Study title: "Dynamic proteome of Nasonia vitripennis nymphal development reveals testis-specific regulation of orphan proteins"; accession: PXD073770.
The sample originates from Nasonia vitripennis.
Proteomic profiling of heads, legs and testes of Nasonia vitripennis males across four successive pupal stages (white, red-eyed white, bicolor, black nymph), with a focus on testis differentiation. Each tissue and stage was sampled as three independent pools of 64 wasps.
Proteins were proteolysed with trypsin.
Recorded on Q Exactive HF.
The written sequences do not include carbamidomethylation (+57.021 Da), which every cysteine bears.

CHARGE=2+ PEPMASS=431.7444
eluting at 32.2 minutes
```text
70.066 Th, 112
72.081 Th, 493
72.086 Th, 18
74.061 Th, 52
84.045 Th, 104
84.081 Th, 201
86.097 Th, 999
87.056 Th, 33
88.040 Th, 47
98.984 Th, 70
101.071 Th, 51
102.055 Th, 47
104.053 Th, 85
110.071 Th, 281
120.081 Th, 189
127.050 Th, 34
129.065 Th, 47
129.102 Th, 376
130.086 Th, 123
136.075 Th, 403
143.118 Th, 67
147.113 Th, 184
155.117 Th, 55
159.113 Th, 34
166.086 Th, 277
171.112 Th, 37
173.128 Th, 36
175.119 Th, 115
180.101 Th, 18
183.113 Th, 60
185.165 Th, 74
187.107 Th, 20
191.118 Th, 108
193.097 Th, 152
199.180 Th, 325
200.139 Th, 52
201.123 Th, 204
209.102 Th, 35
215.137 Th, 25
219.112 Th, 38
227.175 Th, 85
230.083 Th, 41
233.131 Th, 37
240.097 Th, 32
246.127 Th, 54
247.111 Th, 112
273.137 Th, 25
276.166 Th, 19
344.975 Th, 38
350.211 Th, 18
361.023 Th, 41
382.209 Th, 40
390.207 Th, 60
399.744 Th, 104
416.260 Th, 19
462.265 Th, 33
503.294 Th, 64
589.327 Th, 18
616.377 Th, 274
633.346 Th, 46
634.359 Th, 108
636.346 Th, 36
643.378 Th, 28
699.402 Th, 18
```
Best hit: VM[Oxidation]LLTNR (0.70)
Neutral mass: 861.474 Da
Matched peaks:
86.097 imm. L/I
72.081 imm. V
616.377 y5
175.119 y1
247.111 b2
399.744 p-CH4SO²⁺
104.053 imm. M
503.294 y4
390.207 y3
183.113 b2-CH4SO
74.061 imm. T
382.209 y6²⁺
87.056 imm. N
350.211 y6-CH4SO²⁺